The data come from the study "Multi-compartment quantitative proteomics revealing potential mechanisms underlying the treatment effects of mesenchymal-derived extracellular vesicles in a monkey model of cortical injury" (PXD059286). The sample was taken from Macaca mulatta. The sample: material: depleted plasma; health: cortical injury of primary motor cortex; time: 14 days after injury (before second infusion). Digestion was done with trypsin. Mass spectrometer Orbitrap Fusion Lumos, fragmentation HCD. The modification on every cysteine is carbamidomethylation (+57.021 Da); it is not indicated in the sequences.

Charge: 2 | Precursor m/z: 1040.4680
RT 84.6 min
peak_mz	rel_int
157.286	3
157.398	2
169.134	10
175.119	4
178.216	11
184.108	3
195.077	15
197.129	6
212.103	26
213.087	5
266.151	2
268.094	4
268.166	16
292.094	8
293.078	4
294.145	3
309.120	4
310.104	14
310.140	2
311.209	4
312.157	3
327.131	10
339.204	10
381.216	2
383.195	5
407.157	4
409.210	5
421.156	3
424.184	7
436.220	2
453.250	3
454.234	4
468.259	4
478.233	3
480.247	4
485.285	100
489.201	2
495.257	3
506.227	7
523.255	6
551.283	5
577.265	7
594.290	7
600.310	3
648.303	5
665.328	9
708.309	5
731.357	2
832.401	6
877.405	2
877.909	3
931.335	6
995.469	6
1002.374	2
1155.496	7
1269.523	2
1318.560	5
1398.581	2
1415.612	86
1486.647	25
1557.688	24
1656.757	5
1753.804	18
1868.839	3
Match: NPDPVAAPYCYTMDPNVR
Probability: 99%
Elemental formula: C90H134N24O29S2; Monoisotopic mass: 2078.9190 Da; Error: +1.2 ppm; Explained intensity: 88%; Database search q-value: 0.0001
Fragment annotation: internal PV-CO 169.13, y1 175.12, a2 184.11, b2-NH3 195.08, internal PV 197.13, b2 212.10, internal PD 213.09, internal PVA 268.17, b3-H2O 309.12, b3-NH3 310.10, internal PDP 310.14, internal DPV 312.16, b3 327.13, internal PVAA 339.20, internal DPVA 383.20, b4-NH3 407.16, internal PDPV 409.21, internal PYC 421.16, b4 424.18, y4-NH3 468.26, internal PDPVA 480.25, y4 485.29, a5 495.26, b5-NH3 506.23, b5 523.26, internal PDPVAA 551.28, b6-NH3 577.27, b6 594.29, y5 600.31, b7-NH3 648.30, b7 665.33, y11++ 708.31, y6 731.36, y7 832.40, y15++ 877.41, y15++ M+1 877.91, y8 995.47, y9 1155.50, y10 1318.56, y11-NH3 1398.58, y11 1415.61, y12 1486.65, y13 1557.69, y14 1656.76, y15 1753.80, y16 1868.84